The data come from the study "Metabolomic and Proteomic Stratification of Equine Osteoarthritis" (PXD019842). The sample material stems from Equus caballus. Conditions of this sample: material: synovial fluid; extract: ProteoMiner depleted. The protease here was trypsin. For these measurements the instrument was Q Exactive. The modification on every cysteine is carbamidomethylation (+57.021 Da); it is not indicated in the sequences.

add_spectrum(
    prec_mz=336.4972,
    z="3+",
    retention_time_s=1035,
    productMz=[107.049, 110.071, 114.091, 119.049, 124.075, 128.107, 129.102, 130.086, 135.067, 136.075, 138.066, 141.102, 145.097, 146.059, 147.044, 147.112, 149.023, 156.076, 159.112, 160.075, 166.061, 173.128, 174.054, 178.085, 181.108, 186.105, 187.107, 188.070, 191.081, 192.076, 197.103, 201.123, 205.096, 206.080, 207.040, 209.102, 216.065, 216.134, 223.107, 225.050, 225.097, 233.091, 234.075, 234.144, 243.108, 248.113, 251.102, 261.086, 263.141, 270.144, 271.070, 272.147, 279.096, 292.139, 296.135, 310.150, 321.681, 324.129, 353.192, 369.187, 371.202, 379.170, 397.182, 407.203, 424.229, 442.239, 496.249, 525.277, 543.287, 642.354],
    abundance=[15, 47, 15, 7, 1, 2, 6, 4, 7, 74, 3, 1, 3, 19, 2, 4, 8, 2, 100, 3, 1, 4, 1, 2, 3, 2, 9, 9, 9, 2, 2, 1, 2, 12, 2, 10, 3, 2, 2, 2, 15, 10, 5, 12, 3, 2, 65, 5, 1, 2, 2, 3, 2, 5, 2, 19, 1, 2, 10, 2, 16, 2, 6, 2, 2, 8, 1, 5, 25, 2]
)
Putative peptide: DYSVTAHSK
Reliability: 0.99
Modifications: none
Theoretical neutral mass: 1006.4720 Da
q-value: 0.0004
Measured neutral mass: 1006.470 Da
What each peak is:
  159.11 internal SV-CO
  136.08 Imm-Y
  251.10 a2+
  110.07 Imm-H
  543.29 y5+
  310.15 internal TAH
  371.20 y3+
  225.10 internal HS
  234.14 y2+
  353.19 y3-H2O+
  209.10 internal AH
  187.11 internal SV
  442.24 y4+
  397.18 internal TAHS
  129.10 y1-H2O+
  261.09 b2-H2O+
  525.28 y5-H2O+
  292.14 internal TAH-H2O
  130.09 y1-NH3+
  147.11 y1+
  173.13 internal VT-CO
  272.15 y5++
  181.11 internal AH-CO
  216.13 y2-H2O+
  296.14 internal AHS
  424.23 y4-H2O+
  279.10 b2+
  197.10 internal HS-CO
  186.11 y3++
  642.35 y6+
  321.68 y6++
  201.12 internal VT
  263.14 y5-H2O++